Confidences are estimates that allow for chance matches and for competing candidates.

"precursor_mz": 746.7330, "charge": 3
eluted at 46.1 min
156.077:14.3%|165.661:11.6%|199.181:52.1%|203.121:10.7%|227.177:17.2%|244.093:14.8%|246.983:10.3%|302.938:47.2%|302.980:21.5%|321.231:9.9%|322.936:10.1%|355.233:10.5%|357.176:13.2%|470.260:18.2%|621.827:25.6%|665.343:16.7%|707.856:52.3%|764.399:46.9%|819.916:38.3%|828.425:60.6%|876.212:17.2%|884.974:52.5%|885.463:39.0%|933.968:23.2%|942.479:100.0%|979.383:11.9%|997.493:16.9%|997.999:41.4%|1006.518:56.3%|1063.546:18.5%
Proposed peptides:
* LLQDLQLGDEEDARKRNPK	0.90
Modified residues: none
Formula: C94H160N30O33
Calculated mass: 2237.1764 Da
Mass error: +0.3 ppm
Explained intensity: 73%
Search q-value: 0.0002
Protein's organism: Homo sapiens
Neutral mass: 2237.177 Da
Stretches of unproven order: G8-D9, E10-N17, P18-K19
Interpreted peaks:
a2: 199.181
b2: 227.177
internal QD: 244.093
b3: 355.233
internal LQD: 357.176
b4: 470.260
y10(2+): 621.827
y12(2+): 707.856
y13(2+): 764.399
y14-NH3(2+): 819.916
y14(2+): 828.425
y15(2+): 884.974
y16-NH3(2+): 933.968
y16(2+): 942.479
y17-H2O(2+): 997.493
b17(2+): 997.999
y17(2+): 1006.518

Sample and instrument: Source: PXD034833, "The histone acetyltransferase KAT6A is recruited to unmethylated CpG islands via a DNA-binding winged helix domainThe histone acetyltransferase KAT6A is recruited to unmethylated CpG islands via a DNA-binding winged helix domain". The analysed material came from Homo sapiens. Conditions of this sample: strain: HEK293; material: cells; extract: FLAG immunoprecipitation. The sample was digested using trypsin. Fragment spectra were generated by HCD and measured on Q Exactive HF.